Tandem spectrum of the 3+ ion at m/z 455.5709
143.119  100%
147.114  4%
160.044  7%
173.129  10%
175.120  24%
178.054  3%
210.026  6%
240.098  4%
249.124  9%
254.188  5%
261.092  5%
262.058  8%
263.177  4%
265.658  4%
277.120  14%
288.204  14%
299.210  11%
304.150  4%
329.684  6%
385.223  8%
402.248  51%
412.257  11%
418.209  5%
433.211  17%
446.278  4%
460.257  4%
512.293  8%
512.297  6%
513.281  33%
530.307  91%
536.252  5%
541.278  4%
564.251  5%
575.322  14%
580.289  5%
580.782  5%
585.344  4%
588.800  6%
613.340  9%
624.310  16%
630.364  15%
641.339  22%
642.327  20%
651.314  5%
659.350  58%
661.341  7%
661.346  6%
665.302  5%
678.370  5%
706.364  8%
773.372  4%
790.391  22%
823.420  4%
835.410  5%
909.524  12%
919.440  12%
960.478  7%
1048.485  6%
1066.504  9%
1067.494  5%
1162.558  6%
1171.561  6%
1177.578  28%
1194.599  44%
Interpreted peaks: 175.120 (y1+ +R), 288.204 (y2+ +L), 402.248 (y3+ +N), 530.307 (y4+ +Q), 265.658 (y4++), 659.350 (y5+ +E), 790.391 (y6+ +M), 919.440 (y7+ +E), 1066.504 (y8+ +F), 1194.599 (y9+ +K), 299.210 (b2+ +[Carbamidomethyl]-IK), 446.278 (b3+ +F), 575.322 (b4+ +E), 706.364 (b5+ +M), 835.410 (b6+ +E), 418.209 (b6++), 385.223 (y3-NH3+), 512.297 (y4-H2O+), 513.281 (y4-NH3+), 641.339 (y5-H2O+), 642.327 (y5-NH3+), 773.372 (y6-NH3+), 1048.485 (y8-H2O+), 1177.578 (y9-NH3+), 588.800 (y9-H2O++), 143.119 (a1+), 678.370 (a5+), 249.124 (internal-FE-CO), 261.092 (internal-EM), 277.120 (internal-FE)
Top hit: [Carbamidomethyl]-IKFEMEQNLR
Estimated confidence: low, 60%
Lower-ranked matches: IK[Carbamidomethyl]FEMEQNLR [very low, 25%]
These differ only in where the modification sits.
Taxon: Homo sapiens

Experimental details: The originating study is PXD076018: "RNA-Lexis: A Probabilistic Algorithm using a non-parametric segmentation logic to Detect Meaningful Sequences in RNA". The sample was prepared from Homo sapiens. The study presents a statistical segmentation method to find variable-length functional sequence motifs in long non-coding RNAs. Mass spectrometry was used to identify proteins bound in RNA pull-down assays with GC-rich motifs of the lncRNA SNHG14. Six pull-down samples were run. The proteins were cleaved with trypsin. Data acquired on Orbitrap Exploris 480. Fragment m/z values are singly charged equivalents where a charge could be assigned, and as recorded otherwise.